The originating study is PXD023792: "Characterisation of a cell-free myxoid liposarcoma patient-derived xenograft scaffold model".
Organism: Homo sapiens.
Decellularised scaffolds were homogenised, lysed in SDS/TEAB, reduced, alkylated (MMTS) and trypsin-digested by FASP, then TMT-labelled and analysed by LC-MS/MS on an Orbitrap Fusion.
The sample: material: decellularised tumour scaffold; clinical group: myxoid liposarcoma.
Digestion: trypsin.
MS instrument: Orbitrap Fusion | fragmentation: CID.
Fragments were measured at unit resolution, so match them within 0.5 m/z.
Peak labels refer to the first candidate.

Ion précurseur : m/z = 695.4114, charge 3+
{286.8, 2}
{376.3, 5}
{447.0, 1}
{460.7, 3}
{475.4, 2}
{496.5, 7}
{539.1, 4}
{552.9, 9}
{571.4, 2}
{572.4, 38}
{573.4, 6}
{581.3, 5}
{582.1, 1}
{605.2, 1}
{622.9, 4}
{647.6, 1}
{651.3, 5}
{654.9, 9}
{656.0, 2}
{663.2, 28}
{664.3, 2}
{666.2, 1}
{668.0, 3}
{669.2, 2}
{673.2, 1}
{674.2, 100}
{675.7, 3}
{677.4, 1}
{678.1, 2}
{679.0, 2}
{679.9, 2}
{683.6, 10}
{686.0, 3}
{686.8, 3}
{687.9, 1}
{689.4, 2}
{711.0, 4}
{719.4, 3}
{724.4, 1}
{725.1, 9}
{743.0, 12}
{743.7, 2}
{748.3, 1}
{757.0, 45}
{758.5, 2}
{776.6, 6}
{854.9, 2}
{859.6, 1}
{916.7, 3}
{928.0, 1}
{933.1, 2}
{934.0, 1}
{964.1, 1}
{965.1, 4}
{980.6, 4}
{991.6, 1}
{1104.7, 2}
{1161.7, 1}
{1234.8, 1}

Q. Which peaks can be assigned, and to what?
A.
y1 +K[TMT6plex]: 376.3
y3 +PV: 572.4
y3²⁺: 286.8
y4 +F: 719.4
y5 +G: 776.6
y7 +GM[Oxidation]: 980.6
b4²⁺: 460.7
b5²⁺ +A: 496.5
b6 +I: 1104.7
b6²⁺: 552.9
b7²⁺ +G: 581.3
b8²⁺ +M[Oxidation]: 654.9
b9²⁺ +G: 683.6
b10²⁺ +F: 757.0
y3 isotope: 573.4

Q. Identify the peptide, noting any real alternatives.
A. [TMT6plex]-K[TMT6plex]FGEAIGM[Oxidation]GFPVK[TMT6plex]
Confidence in the match: 99%